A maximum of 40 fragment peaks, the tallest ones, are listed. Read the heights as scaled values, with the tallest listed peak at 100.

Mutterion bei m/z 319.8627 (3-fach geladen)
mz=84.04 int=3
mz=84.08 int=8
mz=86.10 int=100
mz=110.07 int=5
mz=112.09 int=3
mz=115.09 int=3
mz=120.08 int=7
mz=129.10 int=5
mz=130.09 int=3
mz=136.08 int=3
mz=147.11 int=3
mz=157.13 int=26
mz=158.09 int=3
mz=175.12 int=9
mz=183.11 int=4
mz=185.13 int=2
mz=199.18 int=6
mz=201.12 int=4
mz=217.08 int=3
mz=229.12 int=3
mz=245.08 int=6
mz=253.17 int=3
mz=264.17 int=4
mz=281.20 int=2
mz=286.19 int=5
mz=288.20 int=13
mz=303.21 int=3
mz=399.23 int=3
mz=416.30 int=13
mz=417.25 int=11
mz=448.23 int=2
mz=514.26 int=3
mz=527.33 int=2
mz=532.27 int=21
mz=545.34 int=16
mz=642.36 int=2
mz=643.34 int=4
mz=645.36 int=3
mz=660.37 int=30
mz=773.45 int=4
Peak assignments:
ion	m/z
y1 +K	147.11
y2 +R	303.21
y3 +L	416.30
y4 +E	545.34
y5 +D	660.37
y6 +L	773.45
b2 +AL	185.13
y1-18	129.10
y1-17	130.09
y2-17	286.19
y4-18	527.33
y4-18^2	264.17
y5-18	642.36
y5-17	643.34
a2	157.13
internal LD-28	201.12
internal DE-28	217.08
internal LD	229.12
internal DE	245.08
internal ELR	399.23
internal DELR	514.26
imm. E-18	84.04
imm. K-17	84.08
imm. L/I	86.10
imm. R-17	112.09
Suggested sequence: ALLDELRK
Posterior probability: 0.99
Next best: -
Mods: none; Molecular formula: C42H76N12O13; Precursor error: +0.8 ppm; From protein: Leucine rich repeat-containing protein (TGME49_304670, A0A125YYU3); Residues: 113-120; Residues the ladder does not order: A1-L2

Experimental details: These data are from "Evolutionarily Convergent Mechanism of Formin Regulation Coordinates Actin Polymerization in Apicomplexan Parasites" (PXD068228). Organism of origin: Toxoplasma gondii ME49. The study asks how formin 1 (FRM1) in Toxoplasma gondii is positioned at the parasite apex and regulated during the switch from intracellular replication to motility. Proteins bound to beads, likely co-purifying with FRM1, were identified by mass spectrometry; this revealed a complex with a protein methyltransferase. Sample details: strain: ME49; extract: in-gel tryptic digest. Peptides were generated by digestion with trypsin. Spectra were acquired on Orbitrap Eclipse.